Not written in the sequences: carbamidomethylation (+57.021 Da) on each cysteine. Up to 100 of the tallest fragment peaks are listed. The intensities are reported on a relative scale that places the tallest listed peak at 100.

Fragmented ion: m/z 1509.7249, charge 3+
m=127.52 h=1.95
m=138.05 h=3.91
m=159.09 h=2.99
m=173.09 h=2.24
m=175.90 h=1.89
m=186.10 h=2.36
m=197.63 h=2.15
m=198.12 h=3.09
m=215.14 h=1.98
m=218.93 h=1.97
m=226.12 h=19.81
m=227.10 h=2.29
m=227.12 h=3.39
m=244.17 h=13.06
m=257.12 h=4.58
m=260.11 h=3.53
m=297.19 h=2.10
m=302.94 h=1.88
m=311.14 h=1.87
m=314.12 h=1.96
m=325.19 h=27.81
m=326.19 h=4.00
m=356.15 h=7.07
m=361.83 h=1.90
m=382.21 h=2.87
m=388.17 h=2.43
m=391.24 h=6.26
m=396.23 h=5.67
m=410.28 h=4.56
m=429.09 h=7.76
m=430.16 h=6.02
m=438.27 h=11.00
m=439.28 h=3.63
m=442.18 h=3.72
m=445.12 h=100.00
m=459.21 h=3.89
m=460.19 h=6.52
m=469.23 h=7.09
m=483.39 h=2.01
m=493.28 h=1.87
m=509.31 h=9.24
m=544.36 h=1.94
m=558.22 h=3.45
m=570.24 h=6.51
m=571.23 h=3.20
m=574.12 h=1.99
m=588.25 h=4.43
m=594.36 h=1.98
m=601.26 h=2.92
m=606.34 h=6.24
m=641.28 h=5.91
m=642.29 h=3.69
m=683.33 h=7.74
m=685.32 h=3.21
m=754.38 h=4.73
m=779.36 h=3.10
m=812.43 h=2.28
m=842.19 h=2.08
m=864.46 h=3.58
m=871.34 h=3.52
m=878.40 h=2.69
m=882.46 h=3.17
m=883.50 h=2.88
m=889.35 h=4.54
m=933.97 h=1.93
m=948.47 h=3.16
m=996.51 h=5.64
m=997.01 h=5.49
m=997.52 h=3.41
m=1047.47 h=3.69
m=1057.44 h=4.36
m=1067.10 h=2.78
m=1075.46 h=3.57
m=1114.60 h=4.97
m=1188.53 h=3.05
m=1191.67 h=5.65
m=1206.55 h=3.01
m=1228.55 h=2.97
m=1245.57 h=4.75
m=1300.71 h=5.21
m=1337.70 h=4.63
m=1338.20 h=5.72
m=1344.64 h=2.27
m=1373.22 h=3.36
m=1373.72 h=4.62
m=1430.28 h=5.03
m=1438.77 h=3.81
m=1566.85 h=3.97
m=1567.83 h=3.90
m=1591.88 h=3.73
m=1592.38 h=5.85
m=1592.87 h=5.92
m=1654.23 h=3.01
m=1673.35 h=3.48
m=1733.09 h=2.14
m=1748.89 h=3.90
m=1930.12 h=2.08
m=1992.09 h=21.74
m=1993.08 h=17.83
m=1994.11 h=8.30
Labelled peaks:
| m/z | ion |
|---|---|
| 244.17 | y2 +PK |
| 391.24 | y3 +F |
| 260.11 | y4^2+ +Q |
| 606.34 | y5 +S |
| 882.46 | y7 +YL |
| 1114.60 | y9 +MT |
| 1300.71 | y11 +SV |
| 1566.85 | y13 +EH |
| 1992.09 | y17 |
| 996.51 | y17^2+ |
| 1337.70 | y23^2+ |
| 1373.22 | y24^2+ +A |
| 1591.88 | y28^2+ |
| 460.19 | b4 |
| 588.25 | b5 +Q |
| 889.35 | b8 +ADD |
| 445.12 | b8^2+ |
| 1075.46 | b9 +W |
| 1188.53 | b10 +L |
| 1245.57 | b11 +G |
| 1344.64 | b12 +V |
| 226.12 | y2-H2O |
| 864.46 | y7-H2O |
| 442.18 | b4-H2O |
| 570.24 | b5-H2O |
| 641.28 | b6-H2O |
| 871.34 | b8-H2O |
| 1057.44 | b9-H2O |
| 1228.55 | b11-NH3 |
| 173.09 | a2 |
| 1047.47 | a9 |
| 159.09 | imm. W |
| 1567.83 | y13 13C |
| 1993.08 | y17 13C |
Candidate: EAMQQADDWLGVPQVIAPEEIVDPNVDEHSVMTYLSQFPK with an M+1 precursor (prob. 50%); alternatively EAMQQADDWLGVPQVIAPEEIVDPN(+0.98)VDEHSVMTYLSQFPK (prob. 25%)
The 1 Da shift has two readings: isotope or deamidation.

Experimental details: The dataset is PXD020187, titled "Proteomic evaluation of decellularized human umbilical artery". Derived from Homo sapiens. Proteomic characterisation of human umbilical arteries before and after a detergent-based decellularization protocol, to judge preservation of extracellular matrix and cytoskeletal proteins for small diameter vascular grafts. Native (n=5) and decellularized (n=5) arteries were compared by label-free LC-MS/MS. Sample conditions: material: umbilical artery; treatment: decellularized (CHAPS then SDS detergent). The digesting enzyme was trypsin. Setup: LTQ, HCD. Fragment m/z values are accurate only to about 0.5.